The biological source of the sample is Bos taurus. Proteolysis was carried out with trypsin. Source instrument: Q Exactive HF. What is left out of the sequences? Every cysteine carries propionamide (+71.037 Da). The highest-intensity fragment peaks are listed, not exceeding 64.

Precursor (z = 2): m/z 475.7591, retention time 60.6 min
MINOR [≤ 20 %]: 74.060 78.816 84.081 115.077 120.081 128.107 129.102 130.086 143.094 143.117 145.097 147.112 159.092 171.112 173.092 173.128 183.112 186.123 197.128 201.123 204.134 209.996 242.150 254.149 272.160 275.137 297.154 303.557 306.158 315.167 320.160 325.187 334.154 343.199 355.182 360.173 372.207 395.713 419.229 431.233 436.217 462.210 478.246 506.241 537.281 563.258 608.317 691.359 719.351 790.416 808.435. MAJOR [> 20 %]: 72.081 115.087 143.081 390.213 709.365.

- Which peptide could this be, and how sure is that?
  AAVTAFWGK
Est. probability: 99%

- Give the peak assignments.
  72.08 immonium V
74.06 immonium T
84.08 immonium K-NH3
115.09 a2
120.08 immonium F
129.10 y1-H2O
130.09 y1-NH3
143.08 b2
143.12 internal-AV-CO
145.10 internal-TA-CO
147.11 y1
159.09 immonium W
171.11 internal-AV
173.09 internal-TA
173.13 internal-VT-CO
183.11 internal-VT-H2O
186.12 y2-H2O
201.12 internal-VT
204.13 y2
242.15 b3
254.15 internal-AVT-H2O
272.16 internal-AVT
306.16 internal-FW-CO
320.16 internal-TAF
325.19 b4-H2O
334.15 internal-FW
343.20 b4
390.21 y3
395.71 y7-H2O++
419.23 internal-VTAF
431.23 y8-H2O++
462.21 internal-AFWG
506.24 internal-TAFW
537.28 y4
608.32 y5
691.36 y6-H2O
709.37 y6
790.42 y7-H2O
808.44 y7

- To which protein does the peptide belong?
  Hemoglobin subunit beta (HBB, P02070), residues 8 to 16.

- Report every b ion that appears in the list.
  b2, b3 and b4.

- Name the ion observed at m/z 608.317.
  What appears at m/z 608.317 is y5, namely the last 5 residues (AFWGK), charge 1+.

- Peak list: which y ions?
  y1, y2, y3, y4, y5, y6 and y7.